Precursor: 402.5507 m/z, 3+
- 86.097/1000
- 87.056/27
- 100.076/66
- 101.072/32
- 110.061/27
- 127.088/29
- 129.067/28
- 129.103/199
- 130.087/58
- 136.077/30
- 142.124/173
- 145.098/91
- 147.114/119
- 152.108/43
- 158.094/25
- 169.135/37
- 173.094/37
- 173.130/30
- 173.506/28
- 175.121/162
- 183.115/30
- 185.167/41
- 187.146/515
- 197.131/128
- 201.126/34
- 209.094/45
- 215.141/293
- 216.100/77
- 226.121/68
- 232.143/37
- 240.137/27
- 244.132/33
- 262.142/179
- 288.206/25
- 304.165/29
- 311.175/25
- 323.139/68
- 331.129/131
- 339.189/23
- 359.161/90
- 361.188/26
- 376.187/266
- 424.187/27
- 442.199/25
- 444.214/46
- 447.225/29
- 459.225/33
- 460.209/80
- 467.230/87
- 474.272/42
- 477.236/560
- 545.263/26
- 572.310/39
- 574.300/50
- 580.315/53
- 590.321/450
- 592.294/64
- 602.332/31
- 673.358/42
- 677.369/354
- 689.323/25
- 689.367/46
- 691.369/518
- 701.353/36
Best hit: ATNNKPLYER
P(correct): 90%
Modifications: none
Mass error: +8.5 ppm
Matched intensity: 27%
Bonds covered: 6 of 9
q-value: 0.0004
Measured neutral mass: 1204.630 Da
Termini: one end was not made by the enzyme
Peak labels: 86.097 [immonium L/I]; 677.369 [y5]; 175.121 [y1]; 145.098 [a2]; 467.230 [y3]; 580.315 [y4]; 173.094 [b2]; 136.077 [immonium Y]; 304.165 [y2]; 87.056 [immonium N]; 158.094 [y1-NH3]; 339.189 [y5 2+]

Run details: The sample is from Saccharomyces cerevisiae. Experimental condition: method: nano C18 LC, Orbitrap Fusion DDA, label-free. The proteins had been digested by trypsin. The fragments were produced by HCD.